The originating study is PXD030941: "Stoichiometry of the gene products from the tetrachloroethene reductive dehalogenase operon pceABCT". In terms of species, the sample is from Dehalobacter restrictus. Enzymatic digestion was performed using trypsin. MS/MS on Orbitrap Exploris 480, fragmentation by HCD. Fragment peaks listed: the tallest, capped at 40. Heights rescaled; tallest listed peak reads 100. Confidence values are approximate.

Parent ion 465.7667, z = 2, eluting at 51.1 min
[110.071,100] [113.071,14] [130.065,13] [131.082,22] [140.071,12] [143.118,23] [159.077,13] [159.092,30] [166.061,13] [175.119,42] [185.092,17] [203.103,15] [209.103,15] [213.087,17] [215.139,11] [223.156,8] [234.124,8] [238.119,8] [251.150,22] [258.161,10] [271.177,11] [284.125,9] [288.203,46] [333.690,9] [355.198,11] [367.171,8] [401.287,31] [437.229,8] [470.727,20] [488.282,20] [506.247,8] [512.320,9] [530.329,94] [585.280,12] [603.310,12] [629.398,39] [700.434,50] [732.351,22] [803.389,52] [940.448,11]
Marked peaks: 175.119 (y1) | 203.103 (a2) | 213.087 (b2-H2O) | 271.177 (y2-NH3) | 284.125 (b3-H2O) | 288.203 (y2) | 401.287 (y3) | 512.320 (y4-H2O) | 530.329 (y4) | 629.398 (y5) | 700.434 (y6)
Putative peptide: ETAVEIIR (0.99)
Elemental formula: C40H71N11O14
Monoisotopic mass: 929.5182 Da
Precursor error: +0.7 ppm
Bonds covered: 6 of 7
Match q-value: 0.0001
Protein's organism: Dehalobacter restrictus
Stretches of unproven order: E1-T2
Probably mixed in: GTLHWVSAAHAEDAEIR (4+, m/z 466.48): 159.077 (b2) | 488.282 (y4) | 603.310 (y5) | 732.351 (y6) | 803.389 (y7) | 940.448 (y8)